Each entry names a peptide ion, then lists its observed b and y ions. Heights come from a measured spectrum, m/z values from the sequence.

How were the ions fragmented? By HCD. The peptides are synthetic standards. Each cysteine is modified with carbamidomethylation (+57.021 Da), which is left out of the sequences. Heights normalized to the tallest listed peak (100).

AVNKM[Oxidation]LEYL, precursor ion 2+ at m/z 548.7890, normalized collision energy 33
132.102 66 y1
171.113 46 b2
285.156 10 b3
295.165 100 y2
337.189 5 b6^2
401.710 5 b7^2
413.251 20 b4
560.286 27 b5
673.370 34 b6
802.413 83 b7
812.422 10 y6
926.465 24 y7
965.476 12 b8

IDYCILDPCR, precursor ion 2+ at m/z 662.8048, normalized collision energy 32
175.119 7 y1
229.118 19 b2
335.150 1 y2
387.202 2 y6^2
392.182 8 b3
432.202 100 y3
467.218 3 y7^2
547.229 18 y4
552.212 8 b4
660.313 39 y5
665.296 4 b5
773.397 31 y6
933.428 24 y7
1096.491 12 y8
1211.518 13 y9

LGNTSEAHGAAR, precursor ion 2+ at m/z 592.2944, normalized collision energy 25
171.113 12 b2
175.119 12 y1
246.156 10 y2
285.156 16 b3
317.193 12 y3
374.215 74 y4
386.203 26 b4
450.220 24 y9^2
507.242 92 y10^2
511.274 52 y5
535.752 100 y11^2
582.311 65 y6
673.315 10 b7
711.353 43 y7
798.385 97 y8
810.374 39 b8
899.433 23 y9
938.433 10 b10
1013.476 11 y10

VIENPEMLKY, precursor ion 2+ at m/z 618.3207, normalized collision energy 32
182.081 47 y1
213.160 84 b2
310.176 57 y2
342.202 20 b3
390.702 17 y6^2
423.260 20 y3
456.245 6 b4
554.301 18 y4
682.341 6 b6
780.396 86 y6
894.439 34 y7
1023.482 100 y8
1136.566 13 y9

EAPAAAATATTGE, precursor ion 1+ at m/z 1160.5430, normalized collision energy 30
306.130 23 y3
369.177 16 b4
407.177 26 y4
440.214 61 b5
511.251 100 b6
579.262 20 y6
582.288 91 b7
683.336 55 b8
754.373 39 b9
960.463 33 y11